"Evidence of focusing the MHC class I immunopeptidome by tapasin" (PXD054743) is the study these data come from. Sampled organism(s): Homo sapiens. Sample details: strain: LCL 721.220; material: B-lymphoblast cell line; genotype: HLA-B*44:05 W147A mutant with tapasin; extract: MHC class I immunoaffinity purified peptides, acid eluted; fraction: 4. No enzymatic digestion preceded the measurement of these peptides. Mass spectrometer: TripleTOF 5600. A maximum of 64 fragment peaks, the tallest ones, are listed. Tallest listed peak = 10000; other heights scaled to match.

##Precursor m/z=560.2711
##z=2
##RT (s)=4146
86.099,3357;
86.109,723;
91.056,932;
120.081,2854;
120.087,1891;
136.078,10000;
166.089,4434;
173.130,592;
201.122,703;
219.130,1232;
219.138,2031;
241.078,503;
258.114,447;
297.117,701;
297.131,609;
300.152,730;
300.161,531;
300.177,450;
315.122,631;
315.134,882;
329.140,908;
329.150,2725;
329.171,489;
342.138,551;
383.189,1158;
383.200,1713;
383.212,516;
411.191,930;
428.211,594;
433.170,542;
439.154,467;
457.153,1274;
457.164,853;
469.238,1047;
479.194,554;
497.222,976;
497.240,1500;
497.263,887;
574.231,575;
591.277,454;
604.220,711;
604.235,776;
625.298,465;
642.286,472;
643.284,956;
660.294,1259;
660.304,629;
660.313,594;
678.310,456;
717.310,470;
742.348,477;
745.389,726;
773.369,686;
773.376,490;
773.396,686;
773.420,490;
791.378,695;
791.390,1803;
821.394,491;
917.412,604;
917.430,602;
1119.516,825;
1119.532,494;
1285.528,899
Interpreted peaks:
m/z 166.089: y1 +F
m/z 329.150: y2 +Y
m/z 258.114: b2 +QE
m/z 315.134: b3 +G
m/z 428.211: b4 +L
m/z 591.277: b5 +Y
m/z 678.310: b6 +S
m/z 791.390: b7 +L
m/z 241.078: b2-NH3
m/z 297.117: b3-H2O
m/z 411.191: b4-NH3
m/z 574.231: b5-NH3
m/z 660.294: b6-H2O
m/z 773.376: b7-H2O
m/z 1119.532: precursor
m/z 173.130: int. SL-CO
m/z 201.122: int. SL
m/z 300.152: int. EGL
m/z 86.099: imm(L/I)
m/z 120.081: imm(F)
m/z 136.078: imm(Y)
What it could be:
* QEGLYSLYF, probability 0.99
Mods: none
Theoretical neutral mass: 1118.5284 Da
Explained intensity: 50%
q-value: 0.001
Source protein: Protein GPR107 (GPR107, Q5VW38)
Neutral mass: 1118.528 Da
Stretches of unproven order: Q1-E2